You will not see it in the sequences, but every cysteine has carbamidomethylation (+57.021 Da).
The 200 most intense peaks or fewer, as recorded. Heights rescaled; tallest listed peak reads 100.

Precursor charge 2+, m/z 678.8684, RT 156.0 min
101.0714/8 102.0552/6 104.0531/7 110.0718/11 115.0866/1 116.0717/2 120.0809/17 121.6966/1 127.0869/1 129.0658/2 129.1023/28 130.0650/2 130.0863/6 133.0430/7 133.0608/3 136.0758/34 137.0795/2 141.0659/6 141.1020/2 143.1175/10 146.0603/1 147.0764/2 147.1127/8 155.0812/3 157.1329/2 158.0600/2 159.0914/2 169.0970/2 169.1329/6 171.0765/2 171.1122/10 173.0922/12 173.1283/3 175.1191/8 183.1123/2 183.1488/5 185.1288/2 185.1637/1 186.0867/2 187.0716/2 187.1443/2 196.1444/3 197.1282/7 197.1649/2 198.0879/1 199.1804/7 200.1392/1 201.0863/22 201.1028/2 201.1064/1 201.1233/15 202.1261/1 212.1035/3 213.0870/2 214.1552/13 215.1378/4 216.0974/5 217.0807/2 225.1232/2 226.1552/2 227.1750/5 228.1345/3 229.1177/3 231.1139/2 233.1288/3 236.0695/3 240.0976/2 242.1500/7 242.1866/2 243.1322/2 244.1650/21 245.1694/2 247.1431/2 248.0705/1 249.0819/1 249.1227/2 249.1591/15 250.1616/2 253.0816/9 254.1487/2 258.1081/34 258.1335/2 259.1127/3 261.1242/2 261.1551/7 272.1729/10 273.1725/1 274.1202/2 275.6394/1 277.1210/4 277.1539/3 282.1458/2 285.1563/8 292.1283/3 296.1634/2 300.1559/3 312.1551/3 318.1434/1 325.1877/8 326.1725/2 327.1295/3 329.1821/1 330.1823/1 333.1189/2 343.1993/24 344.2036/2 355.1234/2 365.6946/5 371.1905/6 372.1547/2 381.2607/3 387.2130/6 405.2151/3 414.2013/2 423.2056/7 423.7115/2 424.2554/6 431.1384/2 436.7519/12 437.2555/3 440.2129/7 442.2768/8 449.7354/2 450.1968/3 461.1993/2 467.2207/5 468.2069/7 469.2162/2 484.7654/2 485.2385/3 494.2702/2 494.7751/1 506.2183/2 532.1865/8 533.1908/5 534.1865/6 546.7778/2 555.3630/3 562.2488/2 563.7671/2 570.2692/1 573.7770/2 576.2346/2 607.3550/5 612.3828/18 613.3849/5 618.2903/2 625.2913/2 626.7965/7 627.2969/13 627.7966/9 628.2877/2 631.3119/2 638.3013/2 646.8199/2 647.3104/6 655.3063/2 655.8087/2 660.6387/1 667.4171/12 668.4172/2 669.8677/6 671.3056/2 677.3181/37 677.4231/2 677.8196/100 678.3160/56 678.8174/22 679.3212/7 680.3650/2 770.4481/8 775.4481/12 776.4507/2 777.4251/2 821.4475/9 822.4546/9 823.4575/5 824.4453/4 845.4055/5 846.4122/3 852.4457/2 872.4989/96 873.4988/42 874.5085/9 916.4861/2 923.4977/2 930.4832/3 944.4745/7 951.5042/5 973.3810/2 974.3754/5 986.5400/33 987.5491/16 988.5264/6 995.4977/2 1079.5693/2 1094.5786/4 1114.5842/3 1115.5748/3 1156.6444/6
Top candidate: AEGLNPYGLVAPR [secure]
Modified residues: none | Elemental formula: C61H97N17O18 | Mass error: +1.8 ppm | Bonds covered: 10 of 12 | From protein: Fermitin family homolog 3 (FERMT3, Q86UX7) | Position in protein: 498-510 | Species: Homo sapiens | Precursor neutral mass: 1355.722 Da
Annotated peaks: 102.0552 (imm(E)), 136.0758 (imm(Y)), 137.0795 (imm(Y) isotope), 173.0922 (a2), 175.1191 (y1), 201.0863 (b2), 240.0976 (b3-H2O), 258.1081 (b3), 259.1127 (b3 isotope), 272.1729 (y2), 282.1458 (int. EGL-H2O), 285.1563 (int. GLN), 300.1559 (int. EGL), 318.1434 (int. PYG), 325.1877 (int. LNP), 343.1993 (a4), 344.2036 (a4 isotope), 371.1905 (b4), 414.2013 (int. EGLN), 436.7519 (y8++), 437.2555 (y8++ isotope), 442.2768 (y4), 467.2207 (b5-H2O), 468.2069 (b5-NH3), 485.2385 (b5), 555.3630 (y5), 612.3828 (y6), 613.3849 (y6 isotope), 669.8677 (parent-H2O++), 775.4481 (y7), 776.4507 (y7 isotope), 872.4989 (y8), 873.4988 (y8 isotope), 874.5085 (y8 2nd isotope), 986.5400 (y9), 987.5491 (y9 isotope), 1156.6444 (y11)

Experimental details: The biological material was derived from Homo sapiens. Conditions of this sample: material: peripheral blood mononuclear cell nuclear extract; treatment: none (nuclear proteome); extract: nuclear extract, FASP digest; method: label-free, UPS2 spike-in. The method of fragmentation was HCD.